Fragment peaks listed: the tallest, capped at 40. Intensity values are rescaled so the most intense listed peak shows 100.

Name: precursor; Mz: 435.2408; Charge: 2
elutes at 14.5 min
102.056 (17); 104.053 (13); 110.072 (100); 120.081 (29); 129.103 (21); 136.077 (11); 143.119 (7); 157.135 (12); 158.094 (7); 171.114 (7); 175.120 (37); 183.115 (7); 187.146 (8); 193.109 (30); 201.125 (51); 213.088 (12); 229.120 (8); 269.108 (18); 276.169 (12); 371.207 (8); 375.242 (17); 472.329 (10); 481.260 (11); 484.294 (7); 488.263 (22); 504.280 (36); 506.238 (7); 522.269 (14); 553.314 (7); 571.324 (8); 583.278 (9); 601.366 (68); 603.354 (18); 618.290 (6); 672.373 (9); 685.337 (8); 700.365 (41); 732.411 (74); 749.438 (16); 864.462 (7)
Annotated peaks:
| m/z | ion |
|---|---|
| 102.056 | imm(E) |
| 104.053 | imm(M) |
| 110.072 | imm(H) |
| 158.094 | y1-NH3 |
| 175.120 | y1 |
| 269.108 | b2 |
| 472.329 | y4 |
| 601.366 | y5 |
| 732.411 | y6 |
Likeliest peptide: HMEIAIR, 0.99
PTMs: none | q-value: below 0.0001 | Neutral mass: 868.467 Da | Order not shown by the fragments: I4-I6
Likely interfering peptide: VRDLSEVEVTR, 3+, precursor 434.91. Ions: y2 276.169, b3 371.207, b4 484.294, y4 504.280, b5 571.324, y5 603.354, b6 700.365

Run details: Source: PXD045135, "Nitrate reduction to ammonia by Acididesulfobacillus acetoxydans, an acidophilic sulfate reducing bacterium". Species: Acididesulfobacillus acetoxydans. Conditions of this sample: strain: DSM 29876; material: cells; medium: anoxic basal medium with glycerol and yeast extract; time: mid-exponential phase; treatment: nitrate as electron acceptor (20 mM nitrate). Peptides were generated by digestion with trypsin. Which instrument and fragmentation? Orbitrap Exploris 480 and HCD.